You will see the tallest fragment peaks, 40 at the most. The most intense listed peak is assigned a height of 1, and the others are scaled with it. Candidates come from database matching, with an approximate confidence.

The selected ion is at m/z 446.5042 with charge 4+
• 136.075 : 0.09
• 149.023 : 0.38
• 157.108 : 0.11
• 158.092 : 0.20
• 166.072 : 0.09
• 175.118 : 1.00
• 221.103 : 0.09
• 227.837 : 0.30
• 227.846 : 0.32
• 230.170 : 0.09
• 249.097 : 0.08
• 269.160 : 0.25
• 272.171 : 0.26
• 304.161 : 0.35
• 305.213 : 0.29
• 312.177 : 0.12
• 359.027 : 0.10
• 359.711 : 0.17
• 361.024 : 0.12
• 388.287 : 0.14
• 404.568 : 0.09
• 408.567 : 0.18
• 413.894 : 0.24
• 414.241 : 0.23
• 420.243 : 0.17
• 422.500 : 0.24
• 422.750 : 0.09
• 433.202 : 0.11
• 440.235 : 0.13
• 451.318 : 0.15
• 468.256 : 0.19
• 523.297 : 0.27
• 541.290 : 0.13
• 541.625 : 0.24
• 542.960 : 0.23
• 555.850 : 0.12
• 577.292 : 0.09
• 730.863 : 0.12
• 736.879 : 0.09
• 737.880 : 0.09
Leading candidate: (+304.21)-RQAEK(+304.21)EEER
Match probability: 90%
Elemental formula: C62[13C]14H129N19[15N]4O25 | Mass error: -0.2 ppm | Bonds covered: 3 of 8 | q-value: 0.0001 | Source protein: Polyribonucleotide 5'-hydroxyl-kinase Clp1 (CLP1, Q92989) | Protein positions: 105-113 | Species: Homo sapiens
Peaks accounted for:
ion	m/z
y1-H2O	157.108
y1-NH3	158.092
y1	175.118
y2	304.161
whole tag	305.213
y3	433.202

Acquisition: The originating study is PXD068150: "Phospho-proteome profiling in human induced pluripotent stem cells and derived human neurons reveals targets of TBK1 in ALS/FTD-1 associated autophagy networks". Source organism: Homo sapiens. Experimental condition: method: TMTpro 18-plex, Orbitrap HCD MS2. Enzymatic digestion was performed using trypsin. Fragmentation used: HCD.